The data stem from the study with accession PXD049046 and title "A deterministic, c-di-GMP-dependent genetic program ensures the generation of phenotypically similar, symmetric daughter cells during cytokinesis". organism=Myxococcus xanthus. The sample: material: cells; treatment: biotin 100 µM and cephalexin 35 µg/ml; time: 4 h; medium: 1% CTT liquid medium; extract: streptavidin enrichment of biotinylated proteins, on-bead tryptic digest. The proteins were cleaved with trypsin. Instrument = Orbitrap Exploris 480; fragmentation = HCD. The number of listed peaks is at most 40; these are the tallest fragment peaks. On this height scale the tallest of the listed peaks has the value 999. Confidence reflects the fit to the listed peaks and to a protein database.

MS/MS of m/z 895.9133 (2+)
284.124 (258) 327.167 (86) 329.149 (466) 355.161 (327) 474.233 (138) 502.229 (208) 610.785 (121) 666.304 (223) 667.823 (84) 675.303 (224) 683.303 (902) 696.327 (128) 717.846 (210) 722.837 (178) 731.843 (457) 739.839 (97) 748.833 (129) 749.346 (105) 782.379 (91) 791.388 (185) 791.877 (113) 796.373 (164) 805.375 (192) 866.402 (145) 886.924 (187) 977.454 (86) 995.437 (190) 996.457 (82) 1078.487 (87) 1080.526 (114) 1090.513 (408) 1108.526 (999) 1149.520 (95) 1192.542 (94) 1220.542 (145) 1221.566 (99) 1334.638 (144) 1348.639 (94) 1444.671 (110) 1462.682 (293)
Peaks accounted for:
- PEG internal, 284.124
- y2+, 329.149
- PEGA internal, 355.161
- PEGAF internal, 502.229
- y12-NH3++, 666.304
- b12++, 667.823
- y6+, 683.303
- b13++, 696.327
- b14-H2O++, 722.837
- b14++, 731.843
- y7+, 796.373
- b15++, 805.375
- precursor-H2O++, 886.924
- b9+, 995.437
- a10+, 1080.526
- b10-H2O+, 1090.513
- b10+, 1108.526
- b12+, 1334.638
- y12+, 1348.639
- b14-H2O+, 1444.671
- b14+, 1462.682
Possible identities:
#1 EIAEGKHDDIPEGAFY: probable
Molecular formula: C80H115N19O28
Monoisotopic mass: 1789.8159 Da
Matched intensity: 72%
Bonds covered: 7 of 15
Source protein: ATP synthase subunit beta (atpD, Q1CX36)
Precursor neutral mass: 1789.812 Da
Cleavage: one end was not made by the enzyme
Order not fixed by the main ion series: E1-E4, G5-D9, P11-E12